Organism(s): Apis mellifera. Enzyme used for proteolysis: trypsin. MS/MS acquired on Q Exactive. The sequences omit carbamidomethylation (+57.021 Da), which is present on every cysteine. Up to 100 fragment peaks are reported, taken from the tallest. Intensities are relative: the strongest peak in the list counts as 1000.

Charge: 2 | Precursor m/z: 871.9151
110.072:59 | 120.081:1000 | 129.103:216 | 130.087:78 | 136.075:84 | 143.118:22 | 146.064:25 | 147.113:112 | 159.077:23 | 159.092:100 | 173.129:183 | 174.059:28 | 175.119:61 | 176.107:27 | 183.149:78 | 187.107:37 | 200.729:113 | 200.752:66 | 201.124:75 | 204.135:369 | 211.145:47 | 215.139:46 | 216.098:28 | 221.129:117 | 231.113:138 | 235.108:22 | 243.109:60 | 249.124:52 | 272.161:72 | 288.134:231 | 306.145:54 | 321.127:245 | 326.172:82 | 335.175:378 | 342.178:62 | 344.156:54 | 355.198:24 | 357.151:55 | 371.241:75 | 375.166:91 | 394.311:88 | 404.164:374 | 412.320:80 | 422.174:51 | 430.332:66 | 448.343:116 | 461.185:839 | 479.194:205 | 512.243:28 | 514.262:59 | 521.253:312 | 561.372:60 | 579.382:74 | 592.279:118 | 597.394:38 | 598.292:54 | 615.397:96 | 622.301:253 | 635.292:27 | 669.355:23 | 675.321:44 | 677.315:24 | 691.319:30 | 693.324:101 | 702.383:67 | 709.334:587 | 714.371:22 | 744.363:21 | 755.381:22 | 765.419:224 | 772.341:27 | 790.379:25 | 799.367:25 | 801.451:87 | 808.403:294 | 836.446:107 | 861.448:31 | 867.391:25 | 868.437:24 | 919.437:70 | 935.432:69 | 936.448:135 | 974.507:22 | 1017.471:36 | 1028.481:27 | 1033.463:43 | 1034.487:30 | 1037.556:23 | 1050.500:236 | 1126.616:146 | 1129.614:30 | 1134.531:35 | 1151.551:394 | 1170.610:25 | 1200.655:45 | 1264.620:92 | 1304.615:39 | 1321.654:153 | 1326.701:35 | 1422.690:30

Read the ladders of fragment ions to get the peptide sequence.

Neutral mass 1741.816 Da (precursor m/z 871.9151, 2+).

y series, read from the C-terminus, beginning at water plus a proton (19.018):
y1 147.113: +128.095 = K
y2 204.135: +57.022 = G
y3 335.175: +131.040 = M
y4 521.253: +186.078 = W
y5 622.301: +101.048 = T
y6 709.334: +87.033 = S
y7 808.403: +99.069 = V
y8 936.448: +128.045 = Q
y9 1050.500: +114.052 = N
y10 1151.551: +101.051 = T
y11 1264.620: +113.069 = L/I
y12 1321.654: +57.034 = G
y13 1422.690: +101.036 = T
Last y ion to whole peptide (MH+): 320.13 = an unresolved gap

b series, reading in from the N-terminus, initial value a proton (1.007):
b1 174.059: +173.052 = M with the terminal +42.01
b2 321.127: +147.068 = F
b3 422.174: +101.047 = T
b4 479.194: +57.020 = G
b5 592.279: +113.085 = L/I
b6 693.324: +101.045 = T
b8 935.432: +242.108 = a gap (could be E + L/I, or N + Q, in either order)
b9 1034.487: +99.055 = V

The matched peptide reads (ac)-MFTGLTNQVSTWMGK and has a calculated mass of 1741.817 Da. The ladders do not distinguish L from I.

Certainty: 99%
Peak identities: 120.081: imm F; 129.103: y1-H2O; 130.087: y1-NH3; 146.064: a1; 147.113: y1; 159.077: internal TG; 159.092: imm W; 174.059: b1; 187.107: y2-NH3; 204.135: y2; 215.139: internal LT; 216.098: internal TN; 221.129: internal FT-CO; 231.113: internal FT-H2O; 243.109: internal NQ; 249.124: internal FT; 272.161: internal TGL; 288.134: internal TW; 306.145: internal FTG; 321.127: b2; 335.175: y3; 342.178: internal NQV; 344.156: internal TNQ; 375.166: internal STW; 404.164: b3-H2O; 422.174: b3; 461.185: b4-H2O; 479.194: b4; 521.253: y4; 592.279: b5; 622.301: y5; 675.321: b6-H2O; 691.319: y6-H2O; 693.324: b6; 709.334: y6; 790.379: y7-H2O; 808.403: y7; 919.437: y8-NH3; 935.432: b8; 936.448: y8; 1017.471: b9-NH3; 1033.463: y9-NH3; 1034.487: b9; 1050.500: y9; 1134.531: y10-NH3; 1151.551: y10; 1264.620: y11; 1304.615: y12-NH3; 1321.654: y12; 1422.690: y13